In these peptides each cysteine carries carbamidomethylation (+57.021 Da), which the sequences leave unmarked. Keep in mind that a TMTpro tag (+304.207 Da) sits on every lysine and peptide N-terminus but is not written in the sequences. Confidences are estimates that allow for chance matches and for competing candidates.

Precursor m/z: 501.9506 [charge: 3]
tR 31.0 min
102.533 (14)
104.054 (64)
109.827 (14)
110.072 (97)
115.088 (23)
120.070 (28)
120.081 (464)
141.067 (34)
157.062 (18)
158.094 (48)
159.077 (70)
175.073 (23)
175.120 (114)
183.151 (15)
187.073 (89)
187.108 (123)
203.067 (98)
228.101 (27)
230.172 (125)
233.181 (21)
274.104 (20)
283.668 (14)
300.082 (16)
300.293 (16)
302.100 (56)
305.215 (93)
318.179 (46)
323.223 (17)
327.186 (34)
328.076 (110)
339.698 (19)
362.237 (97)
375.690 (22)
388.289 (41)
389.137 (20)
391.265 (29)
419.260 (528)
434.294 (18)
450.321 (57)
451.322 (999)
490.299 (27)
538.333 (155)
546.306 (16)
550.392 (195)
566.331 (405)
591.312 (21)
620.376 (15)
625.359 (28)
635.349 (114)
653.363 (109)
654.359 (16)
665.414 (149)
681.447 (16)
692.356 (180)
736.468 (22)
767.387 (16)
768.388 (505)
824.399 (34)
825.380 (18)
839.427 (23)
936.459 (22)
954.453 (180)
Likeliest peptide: GGFSDADVK
Posterior probability: 0.99
Modifications: only the fixed ones; Elemental formula: C54[13C]14H108N12[15N]4O21; Calculated mass: 1502.8226 Da; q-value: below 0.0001; Species: Mus musculus
Annotation:
  451.322 y1
  550.392 y2
  665.414 y3
  362.237 b1
  419.260 b2
  566.331 b3
  653.363 b4
  768.388 b5
  839.427 b6
  954.453 b7
  434.294 y1-NH3
  635.349 b4-H2O
  391.265 a2
  538.333 a3
  159.077 DA-CO internal
  175.073 SD-CO internal
  187.073 DA internal
  203.067 SD internal
  274.104 SDA internal
  302.100 DAD internal
  120.081 Imm-F
  305.215 whole tag

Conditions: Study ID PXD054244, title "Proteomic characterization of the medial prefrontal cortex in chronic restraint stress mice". The sample under study is from Mus musculus. Experimental condition: material: medial prefrontal cortex. The proteins had been digested by trypsin. MS used: Orbitrap Fusion Lumos.